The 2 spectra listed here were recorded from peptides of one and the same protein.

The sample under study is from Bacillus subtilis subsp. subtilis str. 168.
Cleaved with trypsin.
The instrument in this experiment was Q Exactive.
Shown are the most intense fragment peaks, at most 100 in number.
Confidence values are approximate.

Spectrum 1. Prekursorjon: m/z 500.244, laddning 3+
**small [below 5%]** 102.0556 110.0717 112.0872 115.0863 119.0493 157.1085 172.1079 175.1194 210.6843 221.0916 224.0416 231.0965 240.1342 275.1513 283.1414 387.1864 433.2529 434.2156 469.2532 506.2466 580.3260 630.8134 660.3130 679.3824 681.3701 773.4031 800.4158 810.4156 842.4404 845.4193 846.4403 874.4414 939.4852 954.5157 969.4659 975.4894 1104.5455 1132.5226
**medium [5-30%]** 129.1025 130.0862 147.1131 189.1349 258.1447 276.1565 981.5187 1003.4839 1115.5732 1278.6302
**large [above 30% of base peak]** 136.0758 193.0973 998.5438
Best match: GYYNRPELTEEK
Estimated confidence: 99%
Assigned peaks:
ion	m/z
Imm-E	102.0556
Imm-R-NH3	112.0872
y1-H2O	129.1025
y1-NH3	130.0862
Imm-Y	136.0758
y1	147.1131
a2	193.0973
b2	221.0916
int(TE)	231.0965
y2-H2O	258.1447
y2	276.1565
y3-H2O	387.1864
int(YNR)	434.2156
y4	506.2466
y10-H2O²⁺	630.8134
y7	845.4193
y9	1115.5732
y10	1278.6302

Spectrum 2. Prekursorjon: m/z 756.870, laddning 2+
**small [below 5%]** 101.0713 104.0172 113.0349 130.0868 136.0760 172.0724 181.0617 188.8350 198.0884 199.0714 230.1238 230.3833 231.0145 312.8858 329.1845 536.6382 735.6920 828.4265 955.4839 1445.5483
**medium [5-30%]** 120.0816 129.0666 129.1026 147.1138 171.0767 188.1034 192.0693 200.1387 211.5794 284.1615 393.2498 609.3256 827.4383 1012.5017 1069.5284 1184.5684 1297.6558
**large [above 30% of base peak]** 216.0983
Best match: TNIDGGQAFSEFVK
Estimated confidence: 99%
Assigned peaks:
ion	m/z
Imm-Q	101.0713
Imm-F	120.0816
y1-H2O	129.1026
y1-NH3	130.0868
y1	147.1138
a2	188.1034
b2-H2O	198.0884
b2-NH3	199.0714
b2	216.0983
b3	329.1845
y3	393.2498
y5	609.3256
y7	827.4383
y8	955.4839
y9	1012.5017
y10	1069.5284
y11	1184.5684
y12	1297.6558

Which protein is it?
Surfactin synthase subunit 1 (srfAA, P27206).